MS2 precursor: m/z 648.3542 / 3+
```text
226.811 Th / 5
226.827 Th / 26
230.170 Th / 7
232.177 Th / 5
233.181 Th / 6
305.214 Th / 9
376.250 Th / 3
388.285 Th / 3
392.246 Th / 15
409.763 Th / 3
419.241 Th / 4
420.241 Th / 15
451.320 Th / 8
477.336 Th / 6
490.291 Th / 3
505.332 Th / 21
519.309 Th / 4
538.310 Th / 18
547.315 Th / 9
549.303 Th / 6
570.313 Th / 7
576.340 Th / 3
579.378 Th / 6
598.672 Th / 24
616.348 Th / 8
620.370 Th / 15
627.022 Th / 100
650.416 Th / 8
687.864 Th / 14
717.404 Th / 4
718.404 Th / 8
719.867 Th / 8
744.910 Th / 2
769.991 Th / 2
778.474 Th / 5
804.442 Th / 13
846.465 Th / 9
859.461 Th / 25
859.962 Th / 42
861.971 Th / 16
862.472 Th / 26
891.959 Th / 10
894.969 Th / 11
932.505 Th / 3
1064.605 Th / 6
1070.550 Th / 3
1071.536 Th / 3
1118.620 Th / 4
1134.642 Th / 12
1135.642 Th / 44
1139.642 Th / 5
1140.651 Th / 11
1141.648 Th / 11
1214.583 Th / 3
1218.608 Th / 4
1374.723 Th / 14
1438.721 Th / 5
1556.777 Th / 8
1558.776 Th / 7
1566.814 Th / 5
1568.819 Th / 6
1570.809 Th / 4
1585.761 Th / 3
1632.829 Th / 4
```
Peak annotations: 305.214: intact tag | 392.246: b1+ | 477.336: a2+ | 505.332: b2+ | 538.310: y6-CH4SO++ | 570.313: y6++ | 627.022: parent-CH4SO+++ | 687.864: y9-CH4SO++ | 719.867: y9++ | 804.442: b5+ | 932.505: b6+ | 1374.723: y9-CH4SO+ | 1438.721: y9+
Top candidate: (tmtpro)-SIPSDQEM(ox)QK(tmtpro)R
How sure: 90%
PTMs: a TMTpro tag on the N-terminus, oxidation on M8 and a TMTpro tag on K10
Error: -1.6 ppm
Explained intensity: 33%
Residues whose order the peaks leave open: P3-D5, E7-R11

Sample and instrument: The specimen is from Bdellovibrio bacteriovorus HD100. Conditions of this sample: strain: HD100 and K-12 MG1655; material: cell pellet; genotype: wild type; medium: Ca/HEPES buffer. The sample was digested using trypsin. Note that the instrument was Orbitrap Fusion Lumos.